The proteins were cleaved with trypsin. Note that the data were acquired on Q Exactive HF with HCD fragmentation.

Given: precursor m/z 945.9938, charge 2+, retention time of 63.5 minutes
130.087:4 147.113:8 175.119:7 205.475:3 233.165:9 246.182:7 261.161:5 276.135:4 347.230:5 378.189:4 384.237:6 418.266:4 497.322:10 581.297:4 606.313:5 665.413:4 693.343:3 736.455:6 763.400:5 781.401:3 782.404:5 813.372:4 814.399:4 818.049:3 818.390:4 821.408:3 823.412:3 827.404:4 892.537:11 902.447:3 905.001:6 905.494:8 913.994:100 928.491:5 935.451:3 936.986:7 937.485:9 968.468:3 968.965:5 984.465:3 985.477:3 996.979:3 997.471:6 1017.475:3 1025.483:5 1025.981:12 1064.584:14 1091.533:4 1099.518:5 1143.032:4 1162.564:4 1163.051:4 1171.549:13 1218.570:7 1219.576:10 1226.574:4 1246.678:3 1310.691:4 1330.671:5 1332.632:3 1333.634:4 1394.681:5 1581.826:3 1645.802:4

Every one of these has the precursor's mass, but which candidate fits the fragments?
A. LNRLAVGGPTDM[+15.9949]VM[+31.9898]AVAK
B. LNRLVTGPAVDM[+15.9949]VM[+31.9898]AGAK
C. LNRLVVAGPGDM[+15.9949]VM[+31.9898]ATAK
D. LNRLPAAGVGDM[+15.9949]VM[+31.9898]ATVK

Candidate D, LNRLPAAGVGDM[+15.9949]VM[+31.9898]ATVK.

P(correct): 90%
Fragment assignments: 913.99 [p-CH4SO++]; 1064.58 [b11+]; 892.54 [b9+]; 497.32 [b4+]; 937.49 [p-NH3++]; 147.11 [y1+]; 246.18 [y2+]; 936.99 [p-H2O++]; 384.24 [b3+]; 736.46 [b7+]; 1394.68 [y14+]; 606.31 [b12++]; 347.23 [y3+]; 1330.67 [y14-CH4SO+]; 763.40 [y7-CH4SO+]; 814.40 [b16-H2O++]; 130.09 [y1-NH3+]; 581.30 [y5+]; 1310.69 [b13+]; 418.27 [y4+]; 1226.57 [y12+]; 827.40 [y7+]; 1645.80 [b16+]; 665.41 [b6+]; 823.41 [b16++]; 935.45 [y9-CH4SO+]